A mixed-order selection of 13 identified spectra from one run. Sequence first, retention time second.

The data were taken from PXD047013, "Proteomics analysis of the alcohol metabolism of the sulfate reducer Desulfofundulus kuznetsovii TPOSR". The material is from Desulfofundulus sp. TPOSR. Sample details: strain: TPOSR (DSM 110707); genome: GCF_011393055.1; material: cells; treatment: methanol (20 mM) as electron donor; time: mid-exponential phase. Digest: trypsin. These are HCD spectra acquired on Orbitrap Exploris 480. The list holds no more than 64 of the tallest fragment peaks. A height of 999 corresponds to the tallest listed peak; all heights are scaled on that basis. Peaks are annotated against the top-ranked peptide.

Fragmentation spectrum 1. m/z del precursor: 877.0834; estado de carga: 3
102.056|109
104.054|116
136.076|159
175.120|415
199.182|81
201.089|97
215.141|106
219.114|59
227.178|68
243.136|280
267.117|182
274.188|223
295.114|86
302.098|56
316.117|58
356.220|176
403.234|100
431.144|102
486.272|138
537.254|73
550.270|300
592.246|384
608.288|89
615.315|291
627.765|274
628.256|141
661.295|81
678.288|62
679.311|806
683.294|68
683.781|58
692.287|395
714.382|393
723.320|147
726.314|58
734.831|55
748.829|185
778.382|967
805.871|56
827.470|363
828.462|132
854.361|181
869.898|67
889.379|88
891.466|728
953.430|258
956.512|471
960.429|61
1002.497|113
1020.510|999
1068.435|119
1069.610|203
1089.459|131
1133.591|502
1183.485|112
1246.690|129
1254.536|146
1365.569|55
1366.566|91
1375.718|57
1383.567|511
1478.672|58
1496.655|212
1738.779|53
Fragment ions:
175.120 → y1+ +R
274.188 → y2+ +V
403.234 → y3+ +E
550.270 → y4+ +M[Oxidation]
679.311 → y5+ +E
778.382 → y6+ +V
891.466 → y7+ +L
1020.510 → y8+ +E
1133.591 → y9+ +L
1246.690 → y10+ +L
1375.718 → y11+ +E
295.114 → b2+ +YM
537.254 → b4+ +NK
608.288 → b5+ +A
723.320 → b6+ +D
854.361 → b7+ +M
953.430 → b8+ +V
1183.485 → b10+ +DD
592.246 → b10++
1254.536 → b11+ +A
627.765 → b11++
1383.567 → b12+ +E
692.287 → b12++
1496.655 → b13+ +L
748.829 → b13++
1738.779 → b15+ +LE
869.898 → b15++
486.272 → y4-CH4SO+
615.315 → y5-CH4SO+
714.382 → y6-CH4SO+
827.470 → y7-CH4SO+
956.512 → y8-CH4SO+
1002.497 → y8-H2O+
1365.569 → b12-H2O+
683.781 → b12-NH3++
267.117 → a2+
199.182 → internal LL-CO
201.089 → internal AE
215.141 → internal EL-CO
227.178 → internal LL
243.136 → internal EL
302.098 → internal DDA
316.117 → internal DAE
356.220 → internal ELL
431.144 → internal DDAE
102.056 → imm E
104.054 → imm M
136.076 → imm Y
1366.566 → b12-H2O+ iso1
Match: YMNKADMVDDAELLELVEM[Oxidation]EVR
Estimated confidence: 0.99
tR = 47.8 min

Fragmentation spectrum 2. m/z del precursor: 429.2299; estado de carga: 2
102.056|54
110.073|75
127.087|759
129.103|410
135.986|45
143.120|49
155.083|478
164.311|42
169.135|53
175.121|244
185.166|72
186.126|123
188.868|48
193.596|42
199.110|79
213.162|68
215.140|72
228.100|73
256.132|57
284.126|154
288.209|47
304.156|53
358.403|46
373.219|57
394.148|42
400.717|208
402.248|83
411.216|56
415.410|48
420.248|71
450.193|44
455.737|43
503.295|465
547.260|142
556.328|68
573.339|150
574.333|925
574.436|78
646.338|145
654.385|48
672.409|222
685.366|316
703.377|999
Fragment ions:
175.121 → y1+ +R
288.209 → y2+ +I
402.248 → y3+ +N
503.295 → y4+ +T
574.333 → y5+ +A
703.377 → y6+ +E
400.717 → y7++ +P
155.083 → b2+ +GP
284.126 → b3+ +E
556.328 → y5-H2O+
685.366 → y6-H2O+
127.087 → a2+
256.132 → a3+
102.056 → imm E
Match: GPEATNIR
Estimated confidence: 0.99
tR = 9.5 min

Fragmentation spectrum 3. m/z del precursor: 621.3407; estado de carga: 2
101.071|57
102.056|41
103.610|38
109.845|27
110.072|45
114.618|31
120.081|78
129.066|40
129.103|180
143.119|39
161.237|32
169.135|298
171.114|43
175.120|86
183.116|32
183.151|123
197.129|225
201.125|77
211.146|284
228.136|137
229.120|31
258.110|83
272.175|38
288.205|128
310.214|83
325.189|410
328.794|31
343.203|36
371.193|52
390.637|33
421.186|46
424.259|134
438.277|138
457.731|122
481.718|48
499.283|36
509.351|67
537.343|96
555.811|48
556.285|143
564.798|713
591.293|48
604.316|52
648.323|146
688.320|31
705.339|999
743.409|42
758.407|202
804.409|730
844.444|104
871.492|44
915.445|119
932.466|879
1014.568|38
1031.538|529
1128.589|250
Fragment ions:
421.186 → y3+ +RDM
591.293 → y5+ +GI
648.323 → y6+ +G
705.339 → y7+ +G
804.409 → y8+ +V
932.466 → y9+ +Q
1031.538 → y10+ +V
1128.589 → y11+ +P
564.798 → y11++
211.146 → b2+ +IP
310.214 → b3+ +V
438.277 → b4+ +Q
537.343 → b5+ +V
688.320 → y7-NH3+
915.445 → y9-NH3+
457.731 → y9-H2O++
556.285 → y11-NH3++
183.151 → a2+
509.351 → a5+
143.119 → internal GI-CO
169.135 → internal PV-CO
171.114 → internal GI
197.129 → internal PV
228.136 → internal VQ
325.189 → internal PVQ
424.259 → internal PVQV
101.071 → imm Q
Match: IPVQVGGGIRDM
Estimated confidence: 0.99
tR = 25.9 min

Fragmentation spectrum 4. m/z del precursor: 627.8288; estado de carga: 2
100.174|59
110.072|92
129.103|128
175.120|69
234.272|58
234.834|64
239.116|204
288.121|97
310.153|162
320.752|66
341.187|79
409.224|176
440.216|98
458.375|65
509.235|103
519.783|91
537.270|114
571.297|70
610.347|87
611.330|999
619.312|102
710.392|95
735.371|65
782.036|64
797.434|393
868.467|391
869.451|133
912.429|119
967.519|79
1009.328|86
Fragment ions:
175.120 → y1+ +R
611.330 → y6+
710.392 → y7+ +V
797.434 → y8+ +S
868.467 → y9+ +A
288.121 → b3+ +EGT
440.216 → b5-H2O+
619.312 → precursor-NH3++
Match: EGTVASVPPQGGR
Estimated confidence: 0.99
tR = 11.0 min

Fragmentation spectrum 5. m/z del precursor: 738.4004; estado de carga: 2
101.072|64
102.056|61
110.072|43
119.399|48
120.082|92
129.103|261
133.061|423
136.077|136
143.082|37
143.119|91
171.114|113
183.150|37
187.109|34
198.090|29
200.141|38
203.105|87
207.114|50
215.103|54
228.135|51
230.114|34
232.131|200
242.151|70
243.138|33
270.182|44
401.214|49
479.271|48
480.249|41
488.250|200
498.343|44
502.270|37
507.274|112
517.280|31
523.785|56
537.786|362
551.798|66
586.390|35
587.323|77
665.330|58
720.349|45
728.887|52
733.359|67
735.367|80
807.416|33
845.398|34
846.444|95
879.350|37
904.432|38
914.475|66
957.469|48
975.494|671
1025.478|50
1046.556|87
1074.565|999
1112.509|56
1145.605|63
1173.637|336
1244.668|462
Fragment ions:
133.061 → y1+ +N
232.131 → y2+ +V
143.082 → b2+ +AA
507.274 → b5+ +LNH
733.359 → b7+ +PE
846.444 → b8+ +L
975.494 → b9+ +E
488.250 → b9++
1074.565 → b10+ +V
537.786 → b10++
1173.637 → b11+ +V
587.323 → b11++
1244.668 → b12+ +A
215.103 → y2-NH3+
479.271 → a5+
143.119 → internal VA-CO
171.114 → internal VA
200.141 → internal LN-CO
228.135 → internal LN
270.182 → internal VVA
102.056 → imm E
110.072 → imm H
Match: AALNHPELEVVAVN
Estimated confidence: 0.99
tR = 27.3 min

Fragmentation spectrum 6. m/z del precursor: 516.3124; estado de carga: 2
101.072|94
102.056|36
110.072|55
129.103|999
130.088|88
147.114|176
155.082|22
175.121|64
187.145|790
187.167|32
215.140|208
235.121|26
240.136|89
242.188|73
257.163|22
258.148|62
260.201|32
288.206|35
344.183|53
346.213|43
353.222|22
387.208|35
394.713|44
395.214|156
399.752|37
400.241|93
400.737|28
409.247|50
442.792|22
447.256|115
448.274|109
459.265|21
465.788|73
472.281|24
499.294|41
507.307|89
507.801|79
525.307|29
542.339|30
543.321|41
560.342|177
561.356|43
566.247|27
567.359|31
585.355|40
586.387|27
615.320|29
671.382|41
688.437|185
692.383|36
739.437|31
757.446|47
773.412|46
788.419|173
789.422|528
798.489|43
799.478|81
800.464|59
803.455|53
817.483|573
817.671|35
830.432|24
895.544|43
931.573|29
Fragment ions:
147.114 → y1+ +K
346.213 → y3+ +AQ
447.256 → y4+ +T
560.342 → y5+ +L
688.437 → y6+ +K
817.483 → y7+ +E
409.247 → y7++
465.788 → y8++ +I
215.140 → b2+ +TI
344.183 → b3+ +E
472.281 → b4+ +K
585.355 → b5+ +L
757.446 → b7+ +TA
129.103 → y1-H2O+
130.088 → y1-NH3+
257.163 → y2-H2O+
258.148 → y2-NH3+
542.339 → y5-H2O+
543.321 → y5-NH3+
799.478 → y7-H2O+
800.464 → y7-NH3+
400.241 → y7-H2O++
400.737 → y7-NH3++
567.359 → b5-H2O+
739.437 → b7-H2O+
187.145 → a2+
507.307 → precursor-H2O++
507.801 → precursor-NH3++
242.188 → internal KL
101.072 → imm Q
102.056 → imm E
Match: TIEKLTAQK
Estimated confidence: 0.99
tR = 9.8 min

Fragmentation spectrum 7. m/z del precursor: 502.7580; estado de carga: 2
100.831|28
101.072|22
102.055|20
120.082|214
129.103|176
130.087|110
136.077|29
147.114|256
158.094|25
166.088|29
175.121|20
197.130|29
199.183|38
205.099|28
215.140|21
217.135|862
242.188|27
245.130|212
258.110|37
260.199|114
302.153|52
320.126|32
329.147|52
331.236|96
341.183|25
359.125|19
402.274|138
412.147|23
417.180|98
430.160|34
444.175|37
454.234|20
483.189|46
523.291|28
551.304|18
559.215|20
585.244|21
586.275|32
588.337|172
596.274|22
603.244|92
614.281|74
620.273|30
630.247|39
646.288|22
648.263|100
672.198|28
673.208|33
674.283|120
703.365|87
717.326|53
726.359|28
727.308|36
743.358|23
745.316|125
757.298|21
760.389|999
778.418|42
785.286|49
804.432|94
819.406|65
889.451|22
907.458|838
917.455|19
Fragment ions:
147.114 → y1+ +K
260.199 → y2+ +I
331.236 → y3+ +A
402.274 → y4+ +A
588.337 → y6+ +GE
703.365 → y7+ +D
760.389 → y8+ +G
907.458 → y9+ +F
454.234 → y9++
245.130 → b2+ +PF
302.153 → b3+ +G
417.180 → b4+ +D
603.244 → b6+ +GE
674.283 → b7+ +A
745.316 → b8+ +A
129.103 → y1-H2O+
130.087 → y1-NH3+
242.188 → y2-H2O+
743.358 → y8-NH3+
889.451 → y9-H2O+
727.308 → b8-H2O+
217.135 → a2+
646.288 → a7+
717.326 → a8+
205.099 → internal FG
258.110 → internal GEA
320.126 → internal FGD
329.147 → internal GEAA
359.125 → internal GDGE
102.055 → imm E
120.082 → imm F
Match: PFGDGEAAIK
Estimated confidence: 0.99
tR = 27.2 min

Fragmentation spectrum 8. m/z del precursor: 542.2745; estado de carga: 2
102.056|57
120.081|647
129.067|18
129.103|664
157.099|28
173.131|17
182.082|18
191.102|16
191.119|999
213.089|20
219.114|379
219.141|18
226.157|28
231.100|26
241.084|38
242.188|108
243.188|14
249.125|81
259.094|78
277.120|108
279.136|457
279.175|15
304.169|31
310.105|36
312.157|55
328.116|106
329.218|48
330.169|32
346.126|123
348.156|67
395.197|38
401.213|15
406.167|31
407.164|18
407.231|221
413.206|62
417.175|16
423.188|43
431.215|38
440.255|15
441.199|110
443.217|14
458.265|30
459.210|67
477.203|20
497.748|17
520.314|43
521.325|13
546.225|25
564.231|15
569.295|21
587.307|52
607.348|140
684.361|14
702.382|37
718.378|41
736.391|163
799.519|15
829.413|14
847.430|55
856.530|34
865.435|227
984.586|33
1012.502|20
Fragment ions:
182.082 → y1+ +Y
279.136 → y2+ +P
407.231 → y3+ +K
520.314 → y4+ +L
607.348 → y5+ +S
736.391 → y6+ +E
865.435 → y7+ +E
1012.502 → y8+ +F
219.114 → b2+ +AF
348.156 → b3+ +E
477.203 → b4+ +E
564.231 → b5+ +S
718.378 → y6-H2O+
847.430 → y7-H2O+
497.748 → y8-H2O++
546.225 → b5-H2O+
191.119 → a2+
226.157 → internal KP
231.100 → internal EE-CO
241.084 → internal EE-H2O
242.188 → internal LK
249.125 → internal FE-CO
259.094 → internal EE
277.120 → internal FE
312.157 → internal ESL-H2O
328.116 → internal EES-H2O
329.218 → internal SLK
330.169 → internal ESL
346.126 → internal EES
458.265 → internal ESLK
459.210 → internal EESL
102.056 → imm E
120.081 → imm F
Match: AFEESLKPY
Estimated confidence: 0.99
tR = 24.8 min

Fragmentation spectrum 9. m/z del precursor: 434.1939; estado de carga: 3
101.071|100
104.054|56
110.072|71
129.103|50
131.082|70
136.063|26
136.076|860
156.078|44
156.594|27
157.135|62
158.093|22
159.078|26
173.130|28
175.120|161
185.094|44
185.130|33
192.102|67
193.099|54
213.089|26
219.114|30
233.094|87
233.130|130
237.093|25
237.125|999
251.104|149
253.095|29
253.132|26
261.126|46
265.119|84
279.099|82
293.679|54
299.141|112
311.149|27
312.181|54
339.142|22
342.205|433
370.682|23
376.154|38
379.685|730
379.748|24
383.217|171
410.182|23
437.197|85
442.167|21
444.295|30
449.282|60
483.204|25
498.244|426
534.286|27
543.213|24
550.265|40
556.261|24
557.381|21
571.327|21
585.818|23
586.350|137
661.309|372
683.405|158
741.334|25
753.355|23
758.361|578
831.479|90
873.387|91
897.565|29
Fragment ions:
175.120 → y1+ +R
312.181 → y2+ +H
156.594 → y2++
383.217 → y3+ +A
498.244 → y4+ +D
661.309 → y5+ +Y
758.361 → y6+ +P
379.685 → y6++
873.387 → y7+ +D
437.197 → y7++
265.119 → b2+ +TY
543.213 → b4+ +YD
158.093 → y1-NH3+
741.334 → y6-NH3+
370.682 → y6-H2O++
237.125 → a2+
185.094 → internal DP-CO
213.089 → internal DP
233.130 → internal PY-CO
251.104 → internal YD-CO
261.126 → internal PY
279.099 → internal YD
376.154 → internal YDP
110.072 → imm H
136.076 → imm Y
Match: TYYDPYDAHR
Estimated confidence: 0.99
tR = 16.5 min

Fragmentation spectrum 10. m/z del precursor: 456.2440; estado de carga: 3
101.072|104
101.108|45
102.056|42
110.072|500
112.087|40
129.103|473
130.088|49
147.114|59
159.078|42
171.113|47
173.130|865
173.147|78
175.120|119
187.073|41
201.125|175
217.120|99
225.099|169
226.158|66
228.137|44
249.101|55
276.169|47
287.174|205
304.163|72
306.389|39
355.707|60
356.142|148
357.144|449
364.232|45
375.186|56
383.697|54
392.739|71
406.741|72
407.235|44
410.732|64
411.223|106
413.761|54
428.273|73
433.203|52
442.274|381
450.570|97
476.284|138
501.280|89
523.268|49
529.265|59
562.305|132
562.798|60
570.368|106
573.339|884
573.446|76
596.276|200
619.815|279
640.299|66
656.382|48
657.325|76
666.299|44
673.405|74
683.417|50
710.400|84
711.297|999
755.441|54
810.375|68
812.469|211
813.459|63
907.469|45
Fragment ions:
175.120 → y1+ +R
276.169 → y2+ +T
476.284 → y4+ +SI
573.339 → y5+ +P
287.174 → y5++
710.400 → y6+ +H
355.707 → y6++
562.305 → y10++
619.815 → y11++ +D
529.265 → b5+
657.325 → b6+ +Q
410.732 → y7-H2O++
411.223 → y7-NH3++
640.299 → b6-NH3+
101.108 → a1+
450.570 → precursor-NH3+++
101.072 → imm Q
110.072 → imm H
112.087 → imm R-NH3
Match: KDGLDQHPSITR
Estimated confidence: 0.99
tR = 10.5 min

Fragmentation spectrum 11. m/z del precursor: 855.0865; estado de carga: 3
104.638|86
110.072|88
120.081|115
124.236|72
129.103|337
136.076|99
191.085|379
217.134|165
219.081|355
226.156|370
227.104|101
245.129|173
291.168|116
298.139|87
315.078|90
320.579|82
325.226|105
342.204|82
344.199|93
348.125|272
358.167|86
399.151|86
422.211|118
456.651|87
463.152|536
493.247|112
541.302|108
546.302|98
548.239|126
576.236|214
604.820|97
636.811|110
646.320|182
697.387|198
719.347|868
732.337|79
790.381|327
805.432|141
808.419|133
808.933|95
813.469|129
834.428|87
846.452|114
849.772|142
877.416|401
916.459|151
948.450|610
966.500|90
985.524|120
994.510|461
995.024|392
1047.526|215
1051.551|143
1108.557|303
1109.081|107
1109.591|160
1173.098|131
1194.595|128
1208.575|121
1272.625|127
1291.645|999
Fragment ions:
291.168 → y3+ +SGK
422.211 → y4+ +M
493.247 → y5+ +A
719.347 → y7+ +PE
790.381 → y8+ +A
877.416 → y9+ +S
948.450 → y10+ +A
1047.526 → y11+ +V
1194.595 → y12+ +F
1291.645 → y13+ +P
646.320 → y13++
916.459 → y18++
994.510 → y20++ +GV
1108.557 → y22++ +DL
1173.098 → y23++ +E
219.081 → b2+ +M[Oxidation]A
348.125 → b3+ +E
463.152 → b4+ +D
576.236 → b5+ +L
732.337 → b7+ +GV
1272.625 → b12+
636.811 → b12++
808.419 → b15++ +PFV
129.103 → y1-H2O+
985.524 → y20-H2O++
399.151 → b4-CH4SO+
191.085 → a2+
548.239 → a5+
217.134 → internal PF-CO
226.156 → internal PK
227.104 → internal PE
245.129 → internal PF
298.139 → internal APE
325.226 → internal PKV
344.199 → internal VPF
120.081 → imm F
Match: M[Oxidation]AEDLGVDTPKVPFVASAPEAMSGK
Estimated confidence: 0.90
tR = 30.9 min

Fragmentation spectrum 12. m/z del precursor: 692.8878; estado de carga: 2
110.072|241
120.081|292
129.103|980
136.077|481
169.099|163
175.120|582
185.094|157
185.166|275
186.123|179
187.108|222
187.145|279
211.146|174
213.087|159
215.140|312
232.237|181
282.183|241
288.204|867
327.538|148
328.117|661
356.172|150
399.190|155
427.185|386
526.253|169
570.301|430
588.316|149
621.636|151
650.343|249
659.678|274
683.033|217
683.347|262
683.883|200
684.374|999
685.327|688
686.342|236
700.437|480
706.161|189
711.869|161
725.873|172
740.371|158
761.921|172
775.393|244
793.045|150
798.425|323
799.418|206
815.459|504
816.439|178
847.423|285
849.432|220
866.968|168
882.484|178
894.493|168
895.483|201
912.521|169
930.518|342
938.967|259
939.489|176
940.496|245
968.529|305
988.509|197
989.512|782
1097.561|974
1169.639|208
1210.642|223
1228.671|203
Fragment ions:
175.120 → y1+ +R
288.204 → y2+ +I
700.437 → y6+
815.459 → y7+ +D
1228.671 → y11+
570.301 → b5+
685.327 → b6+ +D
798.425 → b7+ +L
968.529 → b9+ +VA
1097.561 → b10+ +E
1210.642 → b11+ +I
683.883 → precursor-H2O++
684.374 → precursor-NH3++
Match: RGQIDDLVAEIR
Estimated confidence: 0.99
tR = 29.0 min

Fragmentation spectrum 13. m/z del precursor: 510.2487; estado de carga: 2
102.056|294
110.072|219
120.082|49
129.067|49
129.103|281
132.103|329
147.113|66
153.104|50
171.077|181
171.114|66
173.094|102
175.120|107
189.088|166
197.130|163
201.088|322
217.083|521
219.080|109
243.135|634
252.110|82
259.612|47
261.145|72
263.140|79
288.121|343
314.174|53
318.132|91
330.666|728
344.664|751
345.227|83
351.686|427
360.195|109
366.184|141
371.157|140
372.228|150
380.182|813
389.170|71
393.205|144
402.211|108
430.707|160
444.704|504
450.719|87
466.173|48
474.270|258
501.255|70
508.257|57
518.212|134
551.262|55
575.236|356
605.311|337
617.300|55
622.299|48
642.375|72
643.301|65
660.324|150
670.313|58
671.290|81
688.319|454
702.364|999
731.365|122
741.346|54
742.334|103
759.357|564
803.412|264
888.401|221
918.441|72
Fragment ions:
175.120 → y1+ +R
345.227 → y3+ +VA
474.270 → y4+ +E
605.311 → y5+ +M
702.364 → y6+ +P
351.686 → y6++
803.412 → y7+ +T
402.211 → y7++
918.441 → y8+ +D
217.083 → b2+ +TD
318.132 → b3+ +T
393.205 → y7-H2O++
450.719 → y8-H2O++
189.088 → a2+
102.056 → imm E
Match: TDTPMEVAR
Estimated confidence: 0.99
tR = 15.5 min